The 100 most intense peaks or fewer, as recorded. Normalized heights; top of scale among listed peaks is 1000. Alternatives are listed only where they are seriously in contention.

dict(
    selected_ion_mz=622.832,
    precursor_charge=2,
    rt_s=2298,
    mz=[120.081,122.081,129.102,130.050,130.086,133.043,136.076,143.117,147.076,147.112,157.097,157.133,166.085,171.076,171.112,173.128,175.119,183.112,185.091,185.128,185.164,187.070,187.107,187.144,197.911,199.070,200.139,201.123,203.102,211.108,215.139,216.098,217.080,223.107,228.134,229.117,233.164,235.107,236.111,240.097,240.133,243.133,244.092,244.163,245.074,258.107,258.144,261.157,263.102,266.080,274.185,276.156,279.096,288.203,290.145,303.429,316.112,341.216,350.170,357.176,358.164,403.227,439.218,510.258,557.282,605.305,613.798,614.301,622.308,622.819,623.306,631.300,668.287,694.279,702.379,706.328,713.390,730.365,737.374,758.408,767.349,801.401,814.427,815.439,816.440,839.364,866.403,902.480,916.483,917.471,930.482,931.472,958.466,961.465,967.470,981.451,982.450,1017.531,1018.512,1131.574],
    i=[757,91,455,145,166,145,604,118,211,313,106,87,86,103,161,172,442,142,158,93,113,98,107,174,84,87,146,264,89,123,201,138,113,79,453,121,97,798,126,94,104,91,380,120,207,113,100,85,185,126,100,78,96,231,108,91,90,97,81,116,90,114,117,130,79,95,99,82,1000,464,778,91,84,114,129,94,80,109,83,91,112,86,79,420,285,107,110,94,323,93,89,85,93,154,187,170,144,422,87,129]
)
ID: INTTGNQLIDR
Posterior probability: 0.99
Modified residues: none | Calculated mass: 1243.6521 Da | Explained intensity: 18% | Residues whose order the peaks leave open: N6-L8
What each peak is:
  175.119 y1+
  200.139 a2+
  211.108 b2-NH3+
  228.134 b2+
  290.145 y2+
  403.227 y3+
  557.282 y10-H2O++
  758.408 y6+
  815.439 y7+
  816.440 y7+ iso1
  916.483 y8+
  1017.531 y9+
  1131.574 y10+

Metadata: Digest: trypsin. Acquired with HCD fragmentation.